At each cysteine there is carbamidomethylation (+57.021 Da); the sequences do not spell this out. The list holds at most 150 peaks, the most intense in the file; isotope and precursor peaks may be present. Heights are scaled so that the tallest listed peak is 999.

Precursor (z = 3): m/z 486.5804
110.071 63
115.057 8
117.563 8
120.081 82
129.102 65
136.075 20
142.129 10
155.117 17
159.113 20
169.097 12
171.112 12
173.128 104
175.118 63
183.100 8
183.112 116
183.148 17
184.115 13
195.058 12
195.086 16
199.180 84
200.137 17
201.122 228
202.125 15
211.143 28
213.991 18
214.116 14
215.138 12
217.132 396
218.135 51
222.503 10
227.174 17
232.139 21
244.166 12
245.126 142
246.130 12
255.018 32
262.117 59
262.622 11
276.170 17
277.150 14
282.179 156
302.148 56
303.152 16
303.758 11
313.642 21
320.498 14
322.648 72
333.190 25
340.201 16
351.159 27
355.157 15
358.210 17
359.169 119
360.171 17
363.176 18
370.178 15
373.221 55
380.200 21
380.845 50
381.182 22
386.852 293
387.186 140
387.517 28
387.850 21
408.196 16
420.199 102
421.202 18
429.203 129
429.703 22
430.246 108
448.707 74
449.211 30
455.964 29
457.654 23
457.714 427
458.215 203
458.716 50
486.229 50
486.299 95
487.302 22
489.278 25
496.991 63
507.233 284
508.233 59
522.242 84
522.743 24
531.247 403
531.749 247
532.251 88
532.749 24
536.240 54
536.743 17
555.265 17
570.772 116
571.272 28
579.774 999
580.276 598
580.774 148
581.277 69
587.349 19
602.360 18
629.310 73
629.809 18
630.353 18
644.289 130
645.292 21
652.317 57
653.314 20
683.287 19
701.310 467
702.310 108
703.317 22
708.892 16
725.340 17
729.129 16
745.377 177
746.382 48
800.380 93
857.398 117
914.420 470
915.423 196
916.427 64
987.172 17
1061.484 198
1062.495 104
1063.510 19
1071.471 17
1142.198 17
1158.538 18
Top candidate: LSVPFGGVGHSGMGR
Match probability: 0.99
Calculated monoisotopic mass: 1456.7245 Da
From protein: Aldehyde dehydrogenase family 3 member B2 (ALDH3B2, P48448)
Protein positions: 317-331
Measured neutral mass: 1456.719 Da
Order taken from the database: L1-S2
Assignments:
110.071,imm(H)
120.081,imm(F)
173.128,a2
175.118,y1
183.112,b2-H2O
184.115,b2-H2O isotope
195.086,int GH
201.122,b2
202.125,b2 isotope
214.116,int GGV
217.132,int PF-CO
218.135,int PF-CO isotope
232.139,y2
245.126,int PF
246.130,int PF isotope
262.117,int FGG
282.179,b3-H2O
302.148,int PFG
303.152,int PFG isotope
313.642,y6-H2O++
322.648,y6++
351.159,y7++
359.169,int PFGG
360.171,int PFGG isotope
363.176,y3
386.852,y12+++
387.186,y12+++ isotope
387.517,y12+++ 2nd isotope
387.850,y12+++ 3rd isotope
420.199,y4
421.202,y4 isotope
429.203,y9++
429.703,y9++ isotope
448.707,y10-H2O++
449.211,y10-H2O++ isotope
457.714,y10++
458.215,y10++ isotope
458.716,y10++ 2nd isotope
507.233,y5
508.233,y5 isotope
522.242,y11-H2O++
522.743,y11-H2O++ isotope
531.247,y11++
531.749,y11++ isotope
532.251,y11++ 2nd isotope
532.749,y11++ 3rd isotope
570.772,y12-H2O++
571.272,y12-H2O++ isotope
579.774,y12++
580.276,y12++ isotope
580.774,y12++ 2nd isotope
581.277,y12++ 3rd isotope
629.310,y13++
629.809,y13++ isotope
644.289,y6
645.292,y6 isotope
701.310,y7
702.310,y7 isotope
703.317,y7 2nd isotope
800.380,y8
857.398,y9
914.420,y10
915.423,y10 isotope
916.427,y10 2nd isotope
1061.484,y11
1062.495,y11 isotope
1158.538,y12

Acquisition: Sample source (organism): Homo sapiens. The fragments were produced by HCD.